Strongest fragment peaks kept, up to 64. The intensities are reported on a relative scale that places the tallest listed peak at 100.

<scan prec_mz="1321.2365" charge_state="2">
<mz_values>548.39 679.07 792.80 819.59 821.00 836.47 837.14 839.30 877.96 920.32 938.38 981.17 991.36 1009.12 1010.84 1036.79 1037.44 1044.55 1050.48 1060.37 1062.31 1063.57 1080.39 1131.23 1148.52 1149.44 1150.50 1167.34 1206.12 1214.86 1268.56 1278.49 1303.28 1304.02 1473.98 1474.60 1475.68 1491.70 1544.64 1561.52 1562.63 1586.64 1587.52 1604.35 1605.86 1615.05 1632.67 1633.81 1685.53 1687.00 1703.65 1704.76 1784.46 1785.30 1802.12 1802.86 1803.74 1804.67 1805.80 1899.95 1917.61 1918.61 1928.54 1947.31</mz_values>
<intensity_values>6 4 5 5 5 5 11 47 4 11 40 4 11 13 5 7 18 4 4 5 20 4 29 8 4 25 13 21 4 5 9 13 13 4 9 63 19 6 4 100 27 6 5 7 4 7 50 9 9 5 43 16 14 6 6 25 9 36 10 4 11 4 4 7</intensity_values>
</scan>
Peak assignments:
m/z 839.30: y8
m/z 1037.44: y10
m/z 1278.49: y12
m/z 1474.60: y14
m/z 1561.52: y15
m/z 1632.67: y16
m/z 1703.65: y17
m/z 1804.67: y18
m/z 1917.61: y19
m/z 1044.55: y21++
m/z 1214.86: y26++
m/z 837.14: b10
m/z 1009.12: b12
m/z 1080.39: b13
m/z 1167.34: b14
m/z 1491.70: b17
m/z 1802.86: b20
m/z 1544.64: y15-NH3
m/z 1899.95: y19-H2O
m/z 1206.12: y26-H2O++
m/z 991.36: b12-H2O
m/z 1062.31: b13-H2O
m/z 1149.44: b14-H2O
m/z 1586.64: b18-H2O
m/z 920.32: b11-H2O or y9-H2O
m/z 938.38: b11 or y9
m/z 1685.53: y17-H2O or b19-H2O
m/z 1475.68: y14 13C
m/z 1562.63: y15 13C
m/z 1587.52: b18-H2O 13C
m/z 1633.81: y16 13C
m/z 1704.76: y17 13C
m/z 1803.74: b20 13C
m/z 1805.80: y18 13C
m/z 1918.61: y19 13C
Sequences that fit:
1) VLGGGVAGLLTAASPVQIVVGSFNTEGK, probability 0.99
Elemental formula: C118H197N31O37; Mass error: +3.7 ppm; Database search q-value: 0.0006; Precursor neutral mass: 2640.458 Da

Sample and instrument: The material is from Oryza sativa. Experimental condition: material: undifferentiated cultured cells; extract: tryptic digest; fraction: IEF fraction 4. The peptides come from proteins digested with trypsin. The data come from LTQ Orbitrap. Fragment masses are of low resolution, good to about 0.5 m/z.